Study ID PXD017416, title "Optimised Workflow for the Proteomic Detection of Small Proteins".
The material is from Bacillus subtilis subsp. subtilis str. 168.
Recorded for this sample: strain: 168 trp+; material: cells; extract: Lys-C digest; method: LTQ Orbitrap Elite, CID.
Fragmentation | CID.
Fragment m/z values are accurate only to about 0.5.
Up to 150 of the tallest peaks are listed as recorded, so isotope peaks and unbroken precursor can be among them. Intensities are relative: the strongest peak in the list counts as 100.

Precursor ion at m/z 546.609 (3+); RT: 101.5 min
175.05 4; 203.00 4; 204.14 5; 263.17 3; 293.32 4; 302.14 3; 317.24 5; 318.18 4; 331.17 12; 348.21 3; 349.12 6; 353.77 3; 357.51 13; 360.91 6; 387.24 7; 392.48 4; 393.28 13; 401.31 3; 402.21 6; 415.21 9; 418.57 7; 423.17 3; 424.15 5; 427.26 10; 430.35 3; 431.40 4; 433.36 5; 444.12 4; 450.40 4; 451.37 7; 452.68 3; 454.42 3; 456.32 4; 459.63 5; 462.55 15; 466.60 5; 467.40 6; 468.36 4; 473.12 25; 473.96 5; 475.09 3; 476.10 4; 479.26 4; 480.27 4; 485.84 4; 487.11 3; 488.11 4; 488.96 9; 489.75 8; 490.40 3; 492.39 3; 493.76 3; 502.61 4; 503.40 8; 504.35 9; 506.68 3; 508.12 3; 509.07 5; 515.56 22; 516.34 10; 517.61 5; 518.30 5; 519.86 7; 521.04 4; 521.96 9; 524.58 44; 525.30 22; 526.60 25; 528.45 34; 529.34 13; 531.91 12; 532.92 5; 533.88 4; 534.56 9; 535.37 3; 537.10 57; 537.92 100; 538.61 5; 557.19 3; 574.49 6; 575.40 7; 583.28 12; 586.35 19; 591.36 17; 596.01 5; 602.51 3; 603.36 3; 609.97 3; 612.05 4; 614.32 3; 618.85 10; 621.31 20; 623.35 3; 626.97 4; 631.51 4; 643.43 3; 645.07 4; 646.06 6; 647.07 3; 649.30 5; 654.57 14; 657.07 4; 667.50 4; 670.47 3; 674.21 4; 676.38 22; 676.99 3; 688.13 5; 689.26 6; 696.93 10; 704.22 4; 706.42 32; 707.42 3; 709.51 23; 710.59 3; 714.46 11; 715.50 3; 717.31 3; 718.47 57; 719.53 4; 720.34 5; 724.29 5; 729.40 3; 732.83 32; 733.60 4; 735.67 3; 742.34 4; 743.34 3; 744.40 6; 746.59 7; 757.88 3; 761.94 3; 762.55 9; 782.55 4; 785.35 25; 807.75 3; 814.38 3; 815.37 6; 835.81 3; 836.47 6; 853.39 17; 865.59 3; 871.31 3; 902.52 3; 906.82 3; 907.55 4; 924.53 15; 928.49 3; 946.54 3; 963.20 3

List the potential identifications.
AMQAALQAFDSWK(+43.01)K
Assignment confidence: high, 85%
Runners-up: AMQAALQAFDSWKK(+43.01) (very low, 5%)

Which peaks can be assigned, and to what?
ion	m/z
y12++	718.47
b10++	524.58
y5	706.42
b5	473.12
b8	785.35
y12-H2O++	709.51
b6	586.35
y4	591.36
y6	853.39
y7	924.53
y11++	654.57
b8++	393.28
y9++	583.28
b3	331.17
b7	714.46
y6++	427.26
y10++	618.85
y3	504.35
b4	402.21
b5 13C	473.96
b7 13C	715.50
y5 13C	707.42

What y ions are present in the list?
y3, y4, y5, y6, y7, y9, y10, y11 and y12.

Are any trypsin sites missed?
None.

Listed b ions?
b3, b4, b5, b6, b7, b8 and b10.

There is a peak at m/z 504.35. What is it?
m/z 504.35 corresponds to y3, i.e. the last 3 residues (WKK), charge 1+.